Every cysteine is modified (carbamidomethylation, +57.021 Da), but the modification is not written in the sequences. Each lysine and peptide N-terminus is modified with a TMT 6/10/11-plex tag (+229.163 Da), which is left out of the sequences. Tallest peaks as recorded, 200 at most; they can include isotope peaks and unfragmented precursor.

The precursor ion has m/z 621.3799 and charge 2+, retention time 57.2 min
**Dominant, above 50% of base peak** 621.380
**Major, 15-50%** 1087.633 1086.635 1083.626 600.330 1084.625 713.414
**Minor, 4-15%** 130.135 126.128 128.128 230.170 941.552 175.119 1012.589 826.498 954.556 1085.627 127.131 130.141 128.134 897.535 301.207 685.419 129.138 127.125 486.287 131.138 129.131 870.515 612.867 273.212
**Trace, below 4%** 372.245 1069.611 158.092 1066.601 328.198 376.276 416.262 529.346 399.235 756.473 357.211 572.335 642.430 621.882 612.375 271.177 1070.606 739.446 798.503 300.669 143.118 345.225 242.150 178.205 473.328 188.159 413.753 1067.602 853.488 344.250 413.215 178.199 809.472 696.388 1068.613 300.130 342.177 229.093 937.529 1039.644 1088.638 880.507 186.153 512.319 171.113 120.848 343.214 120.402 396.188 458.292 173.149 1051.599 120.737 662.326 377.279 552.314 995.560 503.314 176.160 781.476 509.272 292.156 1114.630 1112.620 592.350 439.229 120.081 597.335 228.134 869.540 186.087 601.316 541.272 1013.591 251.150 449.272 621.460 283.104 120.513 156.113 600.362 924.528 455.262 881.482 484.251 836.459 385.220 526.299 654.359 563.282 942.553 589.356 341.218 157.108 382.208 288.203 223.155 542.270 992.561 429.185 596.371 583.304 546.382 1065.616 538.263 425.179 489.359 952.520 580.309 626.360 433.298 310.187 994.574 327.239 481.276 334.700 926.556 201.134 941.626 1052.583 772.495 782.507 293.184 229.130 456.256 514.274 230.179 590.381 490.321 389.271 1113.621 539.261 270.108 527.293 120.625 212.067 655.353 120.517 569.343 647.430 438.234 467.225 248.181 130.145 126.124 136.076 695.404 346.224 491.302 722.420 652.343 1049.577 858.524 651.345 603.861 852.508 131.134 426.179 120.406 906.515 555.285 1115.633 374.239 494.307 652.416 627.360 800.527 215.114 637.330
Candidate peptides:
* AANNLLAGLR (prob. 0.99)
Modifications: only the fixed ones
Formula: C51[13C]4H97N16[15N]O15
Precursor error: -0.2 ppm
From protein: Glyoxylate reductase/hydroxypyruvate reductase (Grhpr, Q91Z53)
Organism: Mus musculus
Precursor neutral mass: 1240.745 Da
Cleavage: one end was not made by the enzyme
Order not shown by the fragments: none
Marked peaks: 126.124 is reporter ion | 126.128 is reporter ion | 127.125 is reporter ion | 127.131 is reporter ion | 128.128 is reporter ion | 128.134 is reporter ion | 129.131 is reporter ion | 129.138 is reporter ion | 130.135 is reporter ion | 130.141 is reporter ion | 130.145 is reporter ion | 131.134 is reporter ion | 131.138 is reporter ion | 143.118 is GL-28 internal | 157.108 is y(1)-18 | 158.092 is y(1)-17 | 171.113 is GL internal | 175.119 is y(1) | 186.087 is AN internal | 228.134 is NL internal | 229.093 is NN internal | 230.170 is tag ion | 242.150 is LAG internal | 271.177 is y(2)-17 | 273.212 is a(1) | 288.203 is y(2) | 300.130 is ANN internal | 301.207 is b(1) | 328.198 is y(3)-17 | 341.218 is NLL internal | 342.177 is NNL internal | 344.250 is a(2) | 345.225 is y(3) | 372.245 is b(2) | 399.235 is y(4)-17 | 413.215 is ANNL internal | 416.262 is y(4) | 455.262 is NNLL internal | 458.292 is a(3) | 486.287 is b(3) | 512.319 is y(5)-17 | 529.346 is y(5) | 572.335 is a(4) | 583.304 is b(4)-17 | 600.330 is b(4) | 612.375 is prec-18(2+) | 612.867 is prec-17(2+) | 621.380 is prec(2+) | 621.882 is prec(2+)+i | 642.430 is y(6) | 685.419 is a(5) | 695.404 is b(5)-18 | 696.388 is b(5)-17 | 713.414 is b(5) | 739.446 is y(7)-17 | 756.473 is y(7) | 798.503 is a(6) | 809.472 is b(6)-17 | 826.498 is b(6) | 853.488 is y(8)-17 | 869.540 is a(7) | 870.515 is y(8) | 880.507 is b(7)-17 | 897.535 is b(7) | 924.528 is y(9)-17 | 926.556 is a(8) | 937.529 is b(8)-17 | 941.552 is y(9) | 942.553 is y(9)+i | 954.556 is b(8)

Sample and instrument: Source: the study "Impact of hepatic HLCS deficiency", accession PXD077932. Taxon: Mus musculus. Sample details: run type: fraction series; material: liver; genotype: Hlcs floxed; time: 24 h fasted; tmt mix: eGFP-injected control and iCre-injected Hlcs liver knockout; fraction: 7. The enzyme used for digestion was trypsin. For these measurements the instrument was Orbitrap Fusion Lumos and fragmentation was done by HCD.